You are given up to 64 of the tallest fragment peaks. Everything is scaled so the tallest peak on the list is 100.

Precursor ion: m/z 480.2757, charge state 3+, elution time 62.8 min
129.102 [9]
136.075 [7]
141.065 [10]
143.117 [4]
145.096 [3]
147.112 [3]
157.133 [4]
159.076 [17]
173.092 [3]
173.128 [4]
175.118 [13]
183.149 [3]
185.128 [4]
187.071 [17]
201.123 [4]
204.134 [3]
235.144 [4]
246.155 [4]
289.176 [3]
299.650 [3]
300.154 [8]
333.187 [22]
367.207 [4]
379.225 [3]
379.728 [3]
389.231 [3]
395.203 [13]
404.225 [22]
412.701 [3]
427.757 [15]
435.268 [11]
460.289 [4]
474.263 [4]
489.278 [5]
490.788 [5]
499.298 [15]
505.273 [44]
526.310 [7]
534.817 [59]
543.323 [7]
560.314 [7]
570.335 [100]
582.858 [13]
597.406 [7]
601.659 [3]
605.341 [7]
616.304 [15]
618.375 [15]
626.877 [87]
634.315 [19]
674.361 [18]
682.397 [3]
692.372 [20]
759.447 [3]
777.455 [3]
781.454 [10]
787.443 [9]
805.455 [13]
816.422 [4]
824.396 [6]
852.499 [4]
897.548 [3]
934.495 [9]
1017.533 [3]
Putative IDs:
1. GELAAQGIRPGTIR (very strong)
Formula: C61H107N21O19
Error: +0.0 ppm
Intensity explained: 47%
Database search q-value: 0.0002
From protein: O-acetylhomoserine aminocarboxypropyltransferase/cysteine synthase (CLOSTASPAR_00332, C0CTN4)
Taxon: [Clostridium] asparagiforme
Order not fixed by the main ion series: G1-E2, G7-R9, P10-I13
Annotation:
129.102 [9] "unknown"
136.075 [7] "unknown"
141.065 [10] "unknown"
143.117 [4] "unknown"
145.096 [3] "unknown"
147.112 [3] "unknown"
157.133 [4] "int LA-CO"
159.076 [17] "a2"
173.092 [3] "unknown"
173.128 [4] "unknown"
175.118 [13] "y1"
183.149 [3] "unknown"
185.128 [4] "int LA"
187.071 [17] "b2"
201.123 [4] "unknown"
204.134 [3] "unknown"
235.144 [4] "unknown"
246.155 [4] "unknown"
289.176 [3] "unknown"
299.650 [3] "unknown"
300.154 [8] "b3"
333.187 [22] "unknown"
367.207 [4] "unknown"
379.225 [3] "unknown"
379.728 [3] "unknown"
389.231 [3] "unknown"
395.203 [13] "unknown"
404.225 [22] "unknown"
412.701 [3] "unknown"
427.757 [15] "unknown"
435.268 [11] "y8++"
460.289 [4] "unknown"
474.263 [4] "unknown"
489.278 [5] "unknown"
490.788 [5] "y9-NH3++"
499.298 [15] "y9++"
505.273 [44] "unknown"
526.310 [7] "unknown"
534.817 [59] "y10++"
543.323 [7] "y5"
560.314 [7] "unknown"
570.335 [100] "y11++"
582.858 [13] "unknown"
597.406 [7] "unknown"
601.659 [3] "unknown"
605.341 [7] "unknown"
616.304 [15] "unknown"
618.375 [15] "unknown"
626.877 [87] "y12++"
634.315 [19] "unknown"
674.361 [18] "unknown"
682.397 [3] "y6-NH3"
692.372 [20] "unknown"
759.447 [3] "unknown"
777.455 [3] "unknown"
781.454 [10] "unknown"
787.443 [9] "unknown"
805.455 [13] "unknown"
816.422 [4] "unknown"
824.396 [6] "unknown"
852.499 [4] "y8-NH3"
897.548 [3] "unknown"
934.495 [9] "unknown"
1017.533 [3] "unknown"
Probably mixed in: TGVHPISLETASAR, charge 3, m/z 480.26; its peaks: y2 at 246.155, y3 at 333.187, b4 at 395.203, y4 at 404.225, y5 at 505.273, b6 at 605.341, y6 at 634.315, b7 at 692.372, b8 at 805.455, b9 at 934.495

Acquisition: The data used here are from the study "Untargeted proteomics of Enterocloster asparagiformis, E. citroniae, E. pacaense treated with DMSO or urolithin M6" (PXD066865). The sample: material: cell lysate; treatment: vehicle (DMSO); time: 4 h. Proteins were digested with trypsin. Data were collected on Orbitrap Fusion.